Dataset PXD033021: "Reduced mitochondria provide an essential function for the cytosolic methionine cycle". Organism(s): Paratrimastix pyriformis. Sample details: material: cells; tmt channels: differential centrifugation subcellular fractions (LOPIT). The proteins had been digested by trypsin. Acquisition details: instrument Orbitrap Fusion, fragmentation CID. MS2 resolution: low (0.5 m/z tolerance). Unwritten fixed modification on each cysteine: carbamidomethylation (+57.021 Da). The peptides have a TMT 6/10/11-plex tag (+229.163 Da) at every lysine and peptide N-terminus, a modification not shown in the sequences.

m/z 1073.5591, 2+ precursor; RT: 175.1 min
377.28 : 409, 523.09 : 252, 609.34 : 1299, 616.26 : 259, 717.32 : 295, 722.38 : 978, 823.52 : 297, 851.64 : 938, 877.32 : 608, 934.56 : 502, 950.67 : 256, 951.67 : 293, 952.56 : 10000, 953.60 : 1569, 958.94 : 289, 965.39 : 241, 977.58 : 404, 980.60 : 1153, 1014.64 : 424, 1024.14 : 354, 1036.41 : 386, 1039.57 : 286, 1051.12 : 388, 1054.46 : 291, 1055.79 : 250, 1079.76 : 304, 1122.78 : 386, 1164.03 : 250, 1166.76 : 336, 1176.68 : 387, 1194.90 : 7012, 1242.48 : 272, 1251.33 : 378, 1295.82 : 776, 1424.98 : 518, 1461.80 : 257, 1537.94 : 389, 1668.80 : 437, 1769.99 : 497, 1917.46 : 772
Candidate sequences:
1. FTMLEEVDPFVFSSLR (confidence 0.99)
Mods: only the fixed ones; Formula: C97[13C]4H153N20[15N]O28S; Mass error: +0.8 ppm; Cleavages seen: 7 of 15; Protein match: EamA domain-containing protein (PAPYR_3800, A0ABQ8ULK6); Protein positions: 37-52
What each peak is:
- b1, 377.28
- y5 or b3, 609.34
- b4, 722.38
- a5, 823.52
- b5, 851.64
- y8-H2O, 934.56
- y8, 952.56
- y8 13C, 953.60
- b6, 980.60
- b7, 1079.76
- b8-H2O, 1176.68
- b8, 1194.90
- y11, 1295.82
- y12, 1424.98
- y14, 1668.80
- y15, 1769.99